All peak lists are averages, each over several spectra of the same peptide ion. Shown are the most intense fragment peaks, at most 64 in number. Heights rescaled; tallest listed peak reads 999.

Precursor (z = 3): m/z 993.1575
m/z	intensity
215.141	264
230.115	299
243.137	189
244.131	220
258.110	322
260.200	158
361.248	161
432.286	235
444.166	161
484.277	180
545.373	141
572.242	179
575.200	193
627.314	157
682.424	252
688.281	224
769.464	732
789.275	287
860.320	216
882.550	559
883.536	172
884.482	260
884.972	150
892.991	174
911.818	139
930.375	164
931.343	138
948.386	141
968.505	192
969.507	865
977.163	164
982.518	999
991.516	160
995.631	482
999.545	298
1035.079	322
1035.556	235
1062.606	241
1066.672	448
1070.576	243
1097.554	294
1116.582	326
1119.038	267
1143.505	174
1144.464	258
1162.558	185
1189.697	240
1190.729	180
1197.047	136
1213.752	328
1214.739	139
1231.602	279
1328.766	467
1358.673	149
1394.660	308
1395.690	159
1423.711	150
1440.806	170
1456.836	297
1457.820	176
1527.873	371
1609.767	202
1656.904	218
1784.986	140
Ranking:
  QTGCAMLC[Carbamidomethyl]AASVQEAQDFALISHIATLK [confident, 99%]
Mods: carbamidomethylation on C8
Intensity explained: 40%
Identified fragments: 769.464 = y7; 882.550 = y8; 995.631 = y9; 1328.766 = y12; 1066.672 = y10; 1527.873 = y14; 1213.752 = y11; 230.115 = b2; 1456.836 = y13; 884.482 = y16-NH3(2+); 682.424 = y6; 432.286 = y4; 688.281 = b7-NH3; 1656.904 = y15; 575.200 = b6-NH3; 1457.820 = y13 isotope; 892.991 = y16(2+); 444.166 = b5-NH3; 361.248 = y3; 260.200 = y2; 884.972 = y16-NH3(2+) isotope; 545.373 = y5; 1784.986 = y16; 1214.739 = y11 isotope

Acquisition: Sample: Escherichia coli. Fragmentation | HCD.